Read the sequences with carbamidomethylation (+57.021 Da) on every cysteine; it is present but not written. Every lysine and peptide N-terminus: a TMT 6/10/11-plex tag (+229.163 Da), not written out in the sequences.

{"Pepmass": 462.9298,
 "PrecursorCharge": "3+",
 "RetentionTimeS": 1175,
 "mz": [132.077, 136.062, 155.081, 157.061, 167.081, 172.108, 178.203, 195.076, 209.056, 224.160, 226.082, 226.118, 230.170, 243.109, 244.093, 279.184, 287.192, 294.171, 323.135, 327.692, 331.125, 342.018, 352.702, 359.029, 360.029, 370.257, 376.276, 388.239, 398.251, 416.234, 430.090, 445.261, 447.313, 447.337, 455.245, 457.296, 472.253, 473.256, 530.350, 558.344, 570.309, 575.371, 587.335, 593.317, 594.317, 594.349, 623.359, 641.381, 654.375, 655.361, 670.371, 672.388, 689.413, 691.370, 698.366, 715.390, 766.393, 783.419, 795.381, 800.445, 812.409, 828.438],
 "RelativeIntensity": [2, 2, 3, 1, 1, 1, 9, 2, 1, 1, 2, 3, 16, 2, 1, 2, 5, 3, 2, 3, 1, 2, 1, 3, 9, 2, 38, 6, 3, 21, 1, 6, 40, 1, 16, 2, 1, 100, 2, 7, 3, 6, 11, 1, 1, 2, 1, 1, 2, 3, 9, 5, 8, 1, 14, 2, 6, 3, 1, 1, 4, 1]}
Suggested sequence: GEGPQNQAK (99%)
Modifications: only the fixed ones
Precursor mass error: +0.5 ppm
Matched intensity: 76%
Bond coverage: 8 of 8
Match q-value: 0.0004
Protein match: Ribosome-binding protein 1 (Rrbp1, Q99PL5)
Precursor neutral mass: 1385.768 Da
Ion assignments: [(155.081, "int. GP"), (224.160, "y2++"), (226.118, "int. PQ"), (230.170, "intact tag"), (243.109, "int. QN"), (287.192, "b1"), (376.276, "y1"), (388.239, "a2"), (416.234, "b2"), (445.261, "a3"), (447.313, "y2"), (455.245, "b3-H2O"), (473.256, "b3"), (558.344, "y3-NH3"), (570.309, "b4"), (575.371, "y3"), (670.371, "a5"), (672.388, "y4-NH3"), (689.413, "y4"), (698.366, "b5"), (795.381, "b6-NH3"), (800.445, "y5-NH3"), (812.409, "b6")]

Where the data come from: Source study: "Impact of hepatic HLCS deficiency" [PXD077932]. This sample is of Mus musculus origin. Sample details: run type: fraction series; material: liver; genotype: Hlcs floxed; time: 24 h fasted; tmt mix: eGFP-injected control and iCre-injected Hlcs liver knockout; fraction: 20. The protein sample was treated with trypsin for digestion. Instrument = Orbitrap Fusion Lumos; fragmentation = HCD.